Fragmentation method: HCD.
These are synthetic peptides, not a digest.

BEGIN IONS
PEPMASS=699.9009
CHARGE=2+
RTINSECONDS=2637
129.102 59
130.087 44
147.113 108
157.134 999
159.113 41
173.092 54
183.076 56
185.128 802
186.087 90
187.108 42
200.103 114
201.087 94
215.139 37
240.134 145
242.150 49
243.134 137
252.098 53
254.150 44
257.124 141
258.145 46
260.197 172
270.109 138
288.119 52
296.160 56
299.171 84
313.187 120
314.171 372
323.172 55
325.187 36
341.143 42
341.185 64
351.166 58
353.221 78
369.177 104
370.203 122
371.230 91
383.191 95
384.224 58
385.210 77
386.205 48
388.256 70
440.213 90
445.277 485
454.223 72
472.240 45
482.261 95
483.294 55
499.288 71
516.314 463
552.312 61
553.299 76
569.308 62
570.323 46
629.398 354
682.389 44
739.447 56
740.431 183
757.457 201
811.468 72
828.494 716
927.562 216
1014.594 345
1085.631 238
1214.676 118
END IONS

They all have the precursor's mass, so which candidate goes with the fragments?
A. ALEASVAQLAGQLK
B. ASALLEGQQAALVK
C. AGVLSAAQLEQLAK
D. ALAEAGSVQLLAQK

The answer is ALEASVAQLAGQLK, option A. Matched b and y ion counts: 16 for A, 3 for B, 4 for C and 5 for D.

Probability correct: 0.99
Assignments: 157.134: a2, 185.128: b2, 828.494: y8, 445.277: y4, 516.314: y5, 314.171: b3, 629.398: y6, 1014.594: y10, 1085.631: y11, 927.562: y9, 757.457: y7, 740.431: y7-NH3, 260.197: y2, 240.134: internal ASV-H2O, 257.124: internal AGQ, 270.109: internal EAS-H2O, 243.134: internal LE, 313.187: internal AQL, 1214.676: y12, 200.103: internal AQ, 147.113: y1, 201.087: internal EA, 371.230: y3-NH3, 186.087: internal GQ, 299.171: internal VAQ, 385.210: b4, 553.299: b6-H2O, 811.468: y8-NH3, 499.288: y5-NH3, 388.256: y3, 129.102: y1-H2O, 384.224: internal AQLA, 296.160: b3-H2O, 183.076: internal EA-H2O, 173.092: internal EA-CO, 288.119: internal EAS, 242.150: internal QL, 386.205: internal SVAQ, 258.145: internal ASV, 472.240: b5, 130.087: y1-NH3, 187.108: internal SV, 159.113: internal SV-CO, 215.139: internal LE-CO